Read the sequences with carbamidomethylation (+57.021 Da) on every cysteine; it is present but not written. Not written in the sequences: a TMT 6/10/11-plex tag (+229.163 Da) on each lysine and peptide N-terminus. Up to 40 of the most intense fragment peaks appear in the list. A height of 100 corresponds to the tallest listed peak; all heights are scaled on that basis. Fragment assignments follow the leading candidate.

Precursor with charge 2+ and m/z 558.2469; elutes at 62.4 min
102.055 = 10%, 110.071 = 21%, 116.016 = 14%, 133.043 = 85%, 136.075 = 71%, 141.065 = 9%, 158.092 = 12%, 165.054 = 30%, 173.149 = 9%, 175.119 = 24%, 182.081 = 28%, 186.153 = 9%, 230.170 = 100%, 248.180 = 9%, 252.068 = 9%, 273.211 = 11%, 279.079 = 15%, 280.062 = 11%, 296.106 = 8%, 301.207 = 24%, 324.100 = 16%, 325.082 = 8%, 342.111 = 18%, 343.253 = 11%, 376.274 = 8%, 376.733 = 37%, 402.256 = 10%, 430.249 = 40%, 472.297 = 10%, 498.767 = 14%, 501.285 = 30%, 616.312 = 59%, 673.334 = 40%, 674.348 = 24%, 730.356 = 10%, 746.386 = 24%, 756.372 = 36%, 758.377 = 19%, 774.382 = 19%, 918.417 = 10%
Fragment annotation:
mz,ion
230.170,tag ion
133.043,Imm-C(cam)
136.075,Imm-Y
616.312,b4+
673.334,b5+
430.249,b2+
756.372,b6-H2O+
501.285,b3+
182.081,y1+
301.207,b1+
746.386,a6+
774.382,b6+
342.111,y2+
324.100,y2-H2O+
273.211,a1+
102.055,Imm-E
402.256,a2+
Top candidate: AEADGTCY - 99%
Modified residues: only the fixed ones
Matched intensity: 65%
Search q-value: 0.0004
Cleavage: one end was not made by the enzyme

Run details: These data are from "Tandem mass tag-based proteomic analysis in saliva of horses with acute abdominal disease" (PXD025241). The sample was sourced from Equus caballus. Conditions of this sample: material: saliva; mixed conditions: acute abdominal disease and healthy horses with pooled internal standard. Protein cleavage by trypsin. Measurements were performed with Q Exactive Plus as the instrument.